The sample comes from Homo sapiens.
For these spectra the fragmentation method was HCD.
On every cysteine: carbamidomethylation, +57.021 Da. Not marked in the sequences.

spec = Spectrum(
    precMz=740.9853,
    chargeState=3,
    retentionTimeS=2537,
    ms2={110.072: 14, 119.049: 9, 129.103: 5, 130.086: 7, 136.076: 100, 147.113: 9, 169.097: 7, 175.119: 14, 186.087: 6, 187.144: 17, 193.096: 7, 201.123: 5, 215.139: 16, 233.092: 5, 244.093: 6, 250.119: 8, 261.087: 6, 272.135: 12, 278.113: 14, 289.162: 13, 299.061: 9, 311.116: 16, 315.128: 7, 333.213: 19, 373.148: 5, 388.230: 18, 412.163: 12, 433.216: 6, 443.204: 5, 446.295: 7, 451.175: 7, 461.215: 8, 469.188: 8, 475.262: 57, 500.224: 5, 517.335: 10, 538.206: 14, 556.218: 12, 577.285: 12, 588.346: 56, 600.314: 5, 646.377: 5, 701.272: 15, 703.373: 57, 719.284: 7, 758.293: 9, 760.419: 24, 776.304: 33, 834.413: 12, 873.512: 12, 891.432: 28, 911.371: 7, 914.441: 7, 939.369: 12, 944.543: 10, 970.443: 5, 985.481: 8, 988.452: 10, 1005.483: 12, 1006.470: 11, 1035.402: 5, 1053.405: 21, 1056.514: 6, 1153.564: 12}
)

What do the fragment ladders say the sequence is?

A precursor at m/z 740.9853 with charge 3+ means a neutral mass of 2219.934 Da.

y ladder, read from the C-terminal end, beginning with water plus a proton (19.018):
y1 175.119: +156.101 = R
y2 289.162: +114.043 = N
y3 388.230: +99.068 = V
y4 475.262: +87.032 = S
y5 588.346: +113.084 = L/I
y6 703.373: +115.027 = D
y7 834.413: +131.040 = M
y8 891.432: +57.019 = G
y9 1005.483: +114.051 = N
Difference between MH+ and the last y ion: 1215.46 = an unread stretch

The b-ion series, read from the N-terminus, with a start of 1.007 (one proton):
b2 311.116: +310.109 = possibly M(+15.99) + Y
b3 412.163: +101.047 = T
b4 469.188: +57.025 = G
b5 556.218: +87.030 = S
b6 719.284: +163.066 = Y
b7 776.304: +57.020 = G
b8 939.369: +163.065 = Y
b9 1053.405: +114.036 = N

Between the cleavages of b 1053.405 and y 1005.483, by the precursor mass: 163.06 = Y

Partial sequence: [310.109 Da]TGSYGYNYNGMDLSVNR. L stands for leucine or isoleucine, which have the same mass.

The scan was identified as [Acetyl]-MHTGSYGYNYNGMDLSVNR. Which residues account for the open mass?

- [Acetyl]-MH: calculated 310.110, observed 310.109
Calculated mass 2219.936 Da; observed 2219.934 Da.

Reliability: firm, 99%
Annotated peaks: Y immonium at 136.076 | y6 at 703.373 | y4 at 475.262 | y5 at 588.346 | b7 at 776.304 | y8 at 891.432 | b9 at 1053.405 | y3 at 388.230 | b2 at 311.116 | b6-H2O at 701.272 | b5-H2O at 538.206 | y1 at 175.119 | internal YN at 278.113 | H immonium at 110.072 | y2 at 289.162 | y9 at 1005.483 | b8 at 939.369 | y2-NH3 at 272.135 | b3 at 412.163 | y7 at 834.413 | b5 at 556.218 | y9-NH3 at 988.452 | b7-H2O at 758.293 | internal YN-CO at 250.119 | b4 at 469.188 | b4-H2O at 451.175 | b6 at 719.284 | a8 at 911.371 | internal LS at 201.123 | b9-H2O at 1035.402